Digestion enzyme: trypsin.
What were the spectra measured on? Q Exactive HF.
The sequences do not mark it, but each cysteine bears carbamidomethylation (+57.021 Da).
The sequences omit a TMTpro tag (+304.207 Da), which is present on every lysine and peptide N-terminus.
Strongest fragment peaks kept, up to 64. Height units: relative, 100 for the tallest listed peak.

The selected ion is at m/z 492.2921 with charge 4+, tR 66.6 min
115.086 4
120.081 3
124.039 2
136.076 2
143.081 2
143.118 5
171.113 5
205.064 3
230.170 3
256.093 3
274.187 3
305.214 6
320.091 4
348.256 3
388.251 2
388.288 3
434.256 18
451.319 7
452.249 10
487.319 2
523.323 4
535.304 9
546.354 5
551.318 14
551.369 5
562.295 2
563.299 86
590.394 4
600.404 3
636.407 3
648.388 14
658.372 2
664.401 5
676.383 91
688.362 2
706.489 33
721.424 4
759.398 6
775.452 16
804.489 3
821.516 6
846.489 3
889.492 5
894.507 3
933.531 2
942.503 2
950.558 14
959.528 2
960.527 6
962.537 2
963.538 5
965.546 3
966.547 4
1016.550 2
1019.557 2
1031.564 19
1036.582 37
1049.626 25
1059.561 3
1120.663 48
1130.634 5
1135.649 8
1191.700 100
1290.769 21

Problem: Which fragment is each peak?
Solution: 451.319 is y1, 706.489 is y3, 821.516 is y4, 950.558 is y5, 1049.626 is y6, 1120.663 is y7, 1191.700 is y8, 1290.769 is y9, 434.256 is b1, 563.299 is b2, 676.383 is b3, 775.452 is b4, 846.489 is b5, 590.394 is y2-17, 804.489 is y4-17, 933.531 is y5-17, 658.372 is b3-18, 535.304 is a2, 648.388 is a3, 115.086 is internal-AA-28, 143.081 is internal-AA, 143.118 is internal-VA-28, 171.113 is internal-VA, 305.214 is intact tag

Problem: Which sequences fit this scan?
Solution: EELVAAVEDVRK
Probability correct: 99%

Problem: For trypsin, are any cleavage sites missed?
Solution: Missed sites: 1, after R11.

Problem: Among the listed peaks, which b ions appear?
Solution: b1, b2, b3, b4 and b5.